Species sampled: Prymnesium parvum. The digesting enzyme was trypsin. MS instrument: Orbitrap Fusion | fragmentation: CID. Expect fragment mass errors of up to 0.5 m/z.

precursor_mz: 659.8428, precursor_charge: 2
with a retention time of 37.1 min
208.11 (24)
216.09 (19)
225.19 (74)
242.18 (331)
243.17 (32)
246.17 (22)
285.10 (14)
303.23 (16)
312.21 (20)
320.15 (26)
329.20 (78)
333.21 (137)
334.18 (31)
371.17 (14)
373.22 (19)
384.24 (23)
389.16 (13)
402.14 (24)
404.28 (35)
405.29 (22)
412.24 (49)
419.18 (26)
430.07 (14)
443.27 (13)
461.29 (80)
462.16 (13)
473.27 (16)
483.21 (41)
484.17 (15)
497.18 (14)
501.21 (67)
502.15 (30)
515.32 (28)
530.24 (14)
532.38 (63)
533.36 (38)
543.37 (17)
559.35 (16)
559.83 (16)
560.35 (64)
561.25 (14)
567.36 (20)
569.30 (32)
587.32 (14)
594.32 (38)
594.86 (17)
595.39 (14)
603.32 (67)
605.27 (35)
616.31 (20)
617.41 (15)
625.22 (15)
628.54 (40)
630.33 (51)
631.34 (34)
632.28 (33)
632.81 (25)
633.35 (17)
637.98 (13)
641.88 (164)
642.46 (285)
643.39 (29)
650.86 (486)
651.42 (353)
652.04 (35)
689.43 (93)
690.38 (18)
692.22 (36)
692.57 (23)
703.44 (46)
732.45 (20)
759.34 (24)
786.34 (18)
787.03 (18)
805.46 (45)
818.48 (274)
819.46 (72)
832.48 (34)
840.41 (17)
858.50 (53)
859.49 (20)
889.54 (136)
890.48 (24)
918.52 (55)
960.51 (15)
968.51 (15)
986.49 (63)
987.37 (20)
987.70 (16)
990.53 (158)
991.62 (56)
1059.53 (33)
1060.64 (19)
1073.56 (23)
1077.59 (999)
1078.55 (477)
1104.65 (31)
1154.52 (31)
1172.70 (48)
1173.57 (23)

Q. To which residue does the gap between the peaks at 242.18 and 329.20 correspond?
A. The residue mass of serine (S) is 87.03, which matches the gap of 87.02.

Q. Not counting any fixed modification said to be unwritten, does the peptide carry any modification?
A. No, there is none to report.

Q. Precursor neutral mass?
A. A neutral mass of 1317.671 Da follows from (m/z − 1.00728) × 2.

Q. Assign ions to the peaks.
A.
  225.19 b2-NH3+
  242.18 b2+
  246.17 y2+
  329.20 b3+
  333.21 y3+
  412.24 b4-H2O+
  461.29 y4+
  462.16 y4+ 13C
  483.21 b5-H2O+
  501.21 b5+
  502.15 b5+ 13C
  560.35 y5+
  561.25 y5+ 13C
  603.32 y11++
  630.33 b6+
  650.86 precursor-H2O++
  689.43 y6+
  690.38 y6+ 13C
  759.34 b7+
  818.48 y7+
  819.46 y7+ 13C
  858.50 b8+
  859.49 b8+ 13C
  889.54 y8+
  890.48 y8+ 13C
  986.49 b9+
  987.37 b9+ 13C
  990.53 y9+
  991.62 y9+ 13C
  1059.53 y10-H2O+
  1073.56 b10+
  1077.59 y10+
  1078.55 y10+ 13C
  1154.52 b11-H2O+
  1172.70 b11+
  1173.57 b11+ 13C

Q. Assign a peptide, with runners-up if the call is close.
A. IQSTAEEVQSVK (confidence 0.99)

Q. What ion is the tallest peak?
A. At m/z 1077.59 the ion is y10+, which denotes the last 10 residues (STAEEVQSVK), charge 1+.

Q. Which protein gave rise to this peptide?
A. Uncharacterized protein (AB1Y20_008642, A0AB34ITM8), residues 239 to 250.

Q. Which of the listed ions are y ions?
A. y2, y3, y4, y5, y6, y7, y8, y9, y10 and y11.

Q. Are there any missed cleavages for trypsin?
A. Missed cleavages: none.